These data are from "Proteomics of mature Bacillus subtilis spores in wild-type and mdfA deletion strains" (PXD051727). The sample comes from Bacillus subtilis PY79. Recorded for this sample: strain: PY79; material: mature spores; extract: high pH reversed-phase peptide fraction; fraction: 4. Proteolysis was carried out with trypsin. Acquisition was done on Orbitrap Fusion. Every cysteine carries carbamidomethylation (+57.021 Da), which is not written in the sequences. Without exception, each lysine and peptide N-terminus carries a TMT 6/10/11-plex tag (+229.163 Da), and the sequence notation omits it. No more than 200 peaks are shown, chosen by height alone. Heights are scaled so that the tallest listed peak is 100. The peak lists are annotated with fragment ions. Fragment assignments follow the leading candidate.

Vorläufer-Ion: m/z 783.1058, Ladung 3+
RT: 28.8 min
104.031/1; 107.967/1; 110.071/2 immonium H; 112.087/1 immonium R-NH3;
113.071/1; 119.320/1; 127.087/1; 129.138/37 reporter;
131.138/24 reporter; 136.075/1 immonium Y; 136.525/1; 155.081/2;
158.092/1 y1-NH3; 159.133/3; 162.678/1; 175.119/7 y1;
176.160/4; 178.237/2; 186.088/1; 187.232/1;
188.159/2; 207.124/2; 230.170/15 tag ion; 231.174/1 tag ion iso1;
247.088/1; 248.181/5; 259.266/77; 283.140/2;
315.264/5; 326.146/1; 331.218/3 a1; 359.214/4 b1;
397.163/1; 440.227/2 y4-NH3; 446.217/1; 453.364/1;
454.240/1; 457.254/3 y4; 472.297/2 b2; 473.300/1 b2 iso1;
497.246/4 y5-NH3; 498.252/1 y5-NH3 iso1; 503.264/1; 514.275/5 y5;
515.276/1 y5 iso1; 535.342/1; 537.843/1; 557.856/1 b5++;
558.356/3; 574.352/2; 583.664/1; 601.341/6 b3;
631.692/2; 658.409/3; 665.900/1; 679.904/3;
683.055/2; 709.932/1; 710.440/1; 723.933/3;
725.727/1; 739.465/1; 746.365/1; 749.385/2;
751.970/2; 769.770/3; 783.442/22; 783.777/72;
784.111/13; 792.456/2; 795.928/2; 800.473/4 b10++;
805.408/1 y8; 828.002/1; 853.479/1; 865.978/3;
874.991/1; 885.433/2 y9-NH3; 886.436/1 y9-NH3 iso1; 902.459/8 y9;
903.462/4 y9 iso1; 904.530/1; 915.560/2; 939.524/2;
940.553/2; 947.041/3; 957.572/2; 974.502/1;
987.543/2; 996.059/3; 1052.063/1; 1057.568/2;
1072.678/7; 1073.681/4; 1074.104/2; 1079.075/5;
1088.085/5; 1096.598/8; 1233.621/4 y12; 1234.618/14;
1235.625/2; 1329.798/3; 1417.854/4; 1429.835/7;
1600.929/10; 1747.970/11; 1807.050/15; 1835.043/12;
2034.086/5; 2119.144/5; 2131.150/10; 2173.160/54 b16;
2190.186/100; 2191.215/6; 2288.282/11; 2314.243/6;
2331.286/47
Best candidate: ELEKRPYAPGPHGPGQR
ID confidence: firm
Not ruled out: none close
Modifications: only the fixed ones
Formula: C99[13C]8H169N29[15N]2O28
Calculated monoisotopic mass: 2346.2962 Da
Mass error: -0.3 ppm
Bonds covered: 10 of 16
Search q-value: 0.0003
Species: Bacillus subtilis
Order taken from the database: K4-R5, P6-A8, P11-H12, P14-Q16